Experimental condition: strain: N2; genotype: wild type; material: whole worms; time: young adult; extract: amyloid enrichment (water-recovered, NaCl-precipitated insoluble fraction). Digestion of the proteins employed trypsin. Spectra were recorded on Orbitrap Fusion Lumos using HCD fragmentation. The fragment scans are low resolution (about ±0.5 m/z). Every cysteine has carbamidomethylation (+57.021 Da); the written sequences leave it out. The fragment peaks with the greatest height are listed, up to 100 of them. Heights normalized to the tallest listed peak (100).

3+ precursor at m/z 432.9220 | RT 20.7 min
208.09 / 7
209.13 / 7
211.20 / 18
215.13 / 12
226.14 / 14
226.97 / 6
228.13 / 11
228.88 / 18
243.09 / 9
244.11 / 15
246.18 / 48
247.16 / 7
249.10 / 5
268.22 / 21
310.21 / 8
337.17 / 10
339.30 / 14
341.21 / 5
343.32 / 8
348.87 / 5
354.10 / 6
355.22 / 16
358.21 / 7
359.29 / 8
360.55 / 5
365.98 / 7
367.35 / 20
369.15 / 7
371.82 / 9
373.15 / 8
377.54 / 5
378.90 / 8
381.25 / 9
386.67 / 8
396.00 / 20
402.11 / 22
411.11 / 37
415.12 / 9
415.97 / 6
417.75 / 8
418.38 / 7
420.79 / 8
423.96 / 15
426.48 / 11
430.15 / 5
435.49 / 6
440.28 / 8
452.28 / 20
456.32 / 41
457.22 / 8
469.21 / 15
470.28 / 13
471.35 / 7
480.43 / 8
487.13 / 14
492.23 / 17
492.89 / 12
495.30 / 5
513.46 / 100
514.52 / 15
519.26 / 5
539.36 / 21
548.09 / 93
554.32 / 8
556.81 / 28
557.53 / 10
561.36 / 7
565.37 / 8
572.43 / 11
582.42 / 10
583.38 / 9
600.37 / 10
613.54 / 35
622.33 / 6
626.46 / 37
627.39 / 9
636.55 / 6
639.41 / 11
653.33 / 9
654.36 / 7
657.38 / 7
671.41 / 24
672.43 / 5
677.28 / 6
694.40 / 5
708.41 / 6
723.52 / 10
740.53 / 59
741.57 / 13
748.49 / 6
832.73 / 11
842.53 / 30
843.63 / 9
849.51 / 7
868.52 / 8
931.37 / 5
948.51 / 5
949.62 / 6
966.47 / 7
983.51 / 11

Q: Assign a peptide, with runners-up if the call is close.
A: ALEDKNIGPLVK (0.99)

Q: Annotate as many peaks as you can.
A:
mz,ion
228.88,y4++
246.18,y2
359.29,y3
456.32,y4
457.22,y4 M+1
513.46,y5
514.52,y5 M+1
539.36,b5-H2O
548.09,y10-H2O++
556.81,y10++
613.54,y11++
626.46,y6
627.39,y6 M+1
653.33,b6-H2O
671.41,b6
672.43,b6 M+1
723.52,y7-NH3
740.53,y7
741.57,y7 M+1
868.52,y8

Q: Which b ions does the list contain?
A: b6.

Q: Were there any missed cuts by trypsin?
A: 1 found, after K5.

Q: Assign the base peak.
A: m/z 513.46 is labelled y5, which refers to the last 5 residues (GPLVK), charge 1+.